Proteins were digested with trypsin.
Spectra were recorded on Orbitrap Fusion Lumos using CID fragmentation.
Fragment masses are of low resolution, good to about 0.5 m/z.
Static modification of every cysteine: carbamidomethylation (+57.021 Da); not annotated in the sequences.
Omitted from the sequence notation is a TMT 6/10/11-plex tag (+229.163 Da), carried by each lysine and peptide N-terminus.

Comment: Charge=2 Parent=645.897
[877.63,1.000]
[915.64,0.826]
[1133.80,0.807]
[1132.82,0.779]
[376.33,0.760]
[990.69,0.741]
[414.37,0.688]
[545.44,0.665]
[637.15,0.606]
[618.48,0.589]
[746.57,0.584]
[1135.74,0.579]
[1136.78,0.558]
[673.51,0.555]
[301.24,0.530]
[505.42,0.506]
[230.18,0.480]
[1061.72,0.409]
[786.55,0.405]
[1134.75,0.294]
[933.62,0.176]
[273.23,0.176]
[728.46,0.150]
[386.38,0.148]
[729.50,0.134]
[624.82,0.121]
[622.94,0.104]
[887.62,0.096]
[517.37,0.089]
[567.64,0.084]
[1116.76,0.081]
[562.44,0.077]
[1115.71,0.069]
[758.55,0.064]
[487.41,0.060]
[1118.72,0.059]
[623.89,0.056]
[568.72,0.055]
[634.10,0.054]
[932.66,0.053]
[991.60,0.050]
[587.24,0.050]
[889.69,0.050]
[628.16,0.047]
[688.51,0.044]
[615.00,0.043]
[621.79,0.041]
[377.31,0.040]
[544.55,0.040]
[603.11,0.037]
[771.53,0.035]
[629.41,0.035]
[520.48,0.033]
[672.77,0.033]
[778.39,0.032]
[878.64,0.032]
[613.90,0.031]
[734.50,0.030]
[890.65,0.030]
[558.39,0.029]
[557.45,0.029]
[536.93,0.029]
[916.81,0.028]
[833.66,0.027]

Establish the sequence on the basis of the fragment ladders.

Precursor (2+) at m/z 645.897: neutral mass 1289.779 Da.

Take water plus a proton (19.018) as the start and read the y series from the C-terminus:
y1 376.33: +357.31 = K(+229.16)
y2 505.42: +129.09 = E
y3 618.48: +113.06 = L/I
y4 746.57: +128.09 = Q
y5 877.63: +131.06 = M
y6 990.69: +113.06 = L/I
From the final y ion to the full peptide (MH+): 300.10 = A with the terminal +229.16

b ions, from the N-terminus, starting at a proton (1.007):
b1 301.24: +300.23 = A with the terminal +229.16
b2 414.37: +113.13 = L/I
b3 545.44: +131.07 = M
b4 673.51: +128.07 = Q
b5 786.55: +113.04 = L/I
b6 915.64: +129.09 = E
Whole peptide (MH+, less water) minus the last b ion: 357.14 = K(+229.16)

matched_peptide = ALMQLEK; calculated_mass = 1289.778 Da. Caveat: nothing in these steps tells L from I.

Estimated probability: 0.99
Ion assignments: 273.23: a1, 301.24: b1, 376.33: y1, 377.31: y1 13C, 386.38: a2, 414.37: b2, 487.41: y2-H2O, 505.42: y2, 517.37: a3, 545.44: b3, 618.48: y3, 637.15: prec-H2O++, 673.51: b4, 728.46: y4-H2O, 746.57: y4, 758.55: a5, 786.55: b5, 877.63: y5, 878.64: y5 13C, 887.62: a6, 915.64: b6, 916.81: b6 13C, 990.69: y6, 991.60: y6 13C